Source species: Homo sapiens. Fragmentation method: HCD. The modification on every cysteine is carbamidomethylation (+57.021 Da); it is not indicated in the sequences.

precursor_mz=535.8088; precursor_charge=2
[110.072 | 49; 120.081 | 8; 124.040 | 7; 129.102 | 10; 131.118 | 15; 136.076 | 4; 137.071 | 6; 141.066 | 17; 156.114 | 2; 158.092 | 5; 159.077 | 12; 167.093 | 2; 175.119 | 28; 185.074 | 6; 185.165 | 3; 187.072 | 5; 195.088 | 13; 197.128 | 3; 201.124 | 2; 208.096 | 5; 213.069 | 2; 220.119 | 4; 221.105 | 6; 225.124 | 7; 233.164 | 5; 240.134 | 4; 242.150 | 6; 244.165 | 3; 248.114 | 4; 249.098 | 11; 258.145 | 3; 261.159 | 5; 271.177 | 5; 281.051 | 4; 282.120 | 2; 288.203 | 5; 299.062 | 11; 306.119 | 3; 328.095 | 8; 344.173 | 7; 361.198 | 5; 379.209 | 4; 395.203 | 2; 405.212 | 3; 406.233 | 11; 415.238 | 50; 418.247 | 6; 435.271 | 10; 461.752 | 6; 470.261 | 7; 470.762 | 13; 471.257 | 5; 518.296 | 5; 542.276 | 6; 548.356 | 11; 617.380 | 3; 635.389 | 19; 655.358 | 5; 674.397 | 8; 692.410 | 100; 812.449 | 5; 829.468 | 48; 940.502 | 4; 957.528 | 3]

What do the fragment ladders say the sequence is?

A neutral mass of 1069.603 Da follows from the precursor at m/z 535.8088 with charge 2+.

With water plus a proton (19.018) as the starting point, the y ladder from the C-terminus reads:
y1 175.119: +156.101 = R
y2 288.203: +113.084 = L/I
y3 435.271: +147.068 = F
y4 548.356: +113.085 = L/I
y5 635.389: +87.033 = S
y6 692.410: +57.021 = G
y7 829.468: +137.058 = H
y8 957.528: +128.060 = Q
Going from the last y ion to the whole peptide (MH+): 113.08 = L/I

b ladder as read from the N-terminus, with a proton (1.007) as the base:
b2 242.150: +241.143 = a mass that would fit L/I + Q
b3 379.209: +137.059 = H

Peptide: LQHGSLFLR | calculated mass: 1069.603 Da. Telling L from I takes more than these masses.

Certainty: 0.99
Fragment ions: 110.072 -> immonium H, 120.081 -> immonium F, 158.092 -> y(1)-17, 167.093 -> int HG-28, 175.119 -> y(1), 195.088 -> int HG, 201.124 -> int SL, 225.124 -> b(2)-17, 233.164 -> int LF-28, 240.134 -> int GSL-18, 242.150 -> b(2), 258.145 -> int GSL, 261.159 -> int LF, 271.177 -> y(2)-17, 282.120 -> int HGS, 288.203 -> y(2), 361.198 -> b(3)-18, 379.209 -> b(3), 395.203 -> int HGSL, 405.212 -> int GSLF, 406.233 -> y(7)-18(2+), 415.238 -> y(7)(2+), 418.247 -> y(3)-17, 435.271 -> y(3), 470.261 -> y(8)-18(2+), 548.356 -> y(4), 617.380 -> y(5)-18, 635.389 -> y(5), 674.397 -> y(6)-18, 692.410 -> y(6), 812.449 -> y(7)-17, 829.468 -> y(7), 940.502 -> y(8)-17, 957.528 -> y(8)